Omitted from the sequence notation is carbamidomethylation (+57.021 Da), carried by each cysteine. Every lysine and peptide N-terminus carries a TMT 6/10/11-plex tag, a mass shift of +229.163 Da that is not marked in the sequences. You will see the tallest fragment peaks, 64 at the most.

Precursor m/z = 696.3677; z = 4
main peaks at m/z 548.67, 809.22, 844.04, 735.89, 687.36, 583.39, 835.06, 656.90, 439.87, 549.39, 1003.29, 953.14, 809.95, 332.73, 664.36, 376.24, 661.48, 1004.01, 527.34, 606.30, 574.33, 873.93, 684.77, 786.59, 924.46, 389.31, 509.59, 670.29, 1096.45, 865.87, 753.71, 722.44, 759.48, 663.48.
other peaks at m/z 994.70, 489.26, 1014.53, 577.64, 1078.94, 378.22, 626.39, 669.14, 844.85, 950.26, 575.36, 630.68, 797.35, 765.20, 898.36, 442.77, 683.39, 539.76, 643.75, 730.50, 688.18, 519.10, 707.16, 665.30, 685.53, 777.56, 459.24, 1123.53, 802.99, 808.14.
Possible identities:
1. ILAHLTGTEFMQDPDEEHLK [firm]
Modified residues: only the fixed ones
Mass error: +0.1 ppm
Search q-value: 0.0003
Protein match: PDZ and LIM domain protein 7 (PDLIM7, Q9NR12)
Location: 169-188
Species: Homo sapiens
Precursor neutral mass: 2781.442 Da
Fragment matches:
y1	376.24
y2	489.26
y3	626.39
y4++	378.22
y5++	442.77
y7	1096.45
y7++	548.67
y8++	606.30
y9++	670.29
y10++	735.89
y11++	809.22
y12++	873.93
y13++	924.46
y14++	953.14
y15++	1003.29
y16+++	707.16
b3	527.34
b4	664.36
b4++	332.73
b5	777.56
b5++	389.31
b6++	439.87
b10++	656.90
b11++	722.44
b12++	786.59
b13++	844.04
b15++	950.26
b16++	1014.53
b17++	1078.94
b5-H2O	759.48
b13-H2O++	835.06
b9++ or y12+++	583.39
b4 M+1	665.30

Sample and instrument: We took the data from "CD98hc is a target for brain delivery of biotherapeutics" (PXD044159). Sample source (organism): Homo sapiens. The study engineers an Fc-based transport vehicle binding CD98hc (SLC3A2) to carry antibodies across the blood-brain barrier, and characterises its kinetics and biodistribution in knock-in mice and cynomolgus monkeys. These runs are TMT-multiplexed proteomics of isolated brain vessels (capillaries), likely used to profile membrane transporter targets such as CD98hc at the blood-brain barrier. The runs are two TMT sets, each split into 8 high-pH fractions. Enzyme: trypsin. The measurements used Orbitrap Fusion as the mass spectrometer and CID for fragmentation. MS2 resolution: low (0.5 m/z tolerance).